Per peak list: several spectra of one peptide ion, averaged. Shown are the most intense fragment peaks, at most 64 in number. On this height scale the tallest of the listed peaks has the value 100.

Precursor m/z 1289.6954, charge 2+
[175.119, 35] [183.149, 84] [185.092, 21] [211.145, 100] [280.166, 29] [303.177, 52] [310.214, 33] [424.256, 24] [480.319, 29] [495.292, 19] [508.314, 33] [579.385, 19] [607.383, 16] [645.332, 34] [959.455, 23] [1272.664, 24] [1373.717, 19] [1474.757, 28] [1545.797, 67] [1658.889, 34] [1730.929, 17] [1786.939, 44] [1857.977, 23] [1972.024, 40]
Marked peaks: y1 at 175.119; a2 at 183.149; internal-SP at 185.092; b2 at 211.145; b3-H2O at 280.166; y2 at 303.177; internal-PLV at 310.214; internal-PLVN at 424.256; a5 at 480.319; internal-PLVNA at 495.292; b5 at 508.314; a6 at 579.385; b6 at 607.383; y5 at 645.332; y8 at 959.455; y11 at 1272.664; y12 at 1373.717; y13 at 1474.757; y14 at 1545.797; y15 at 1658.889; y17 at 1786.939; y18 at 1857.977; y19 at 1972.024
First choice: PLSPLVNAGAIATTSLINAENVEQR
Assignment confidence: 99%
Mods: none
From protein: Glutaminase 1 (glsA1, P77454)
Taxon: Escherichia coli

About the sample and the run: Sample organism: Escherichia coli. The peptide ions were fragmented by HCD.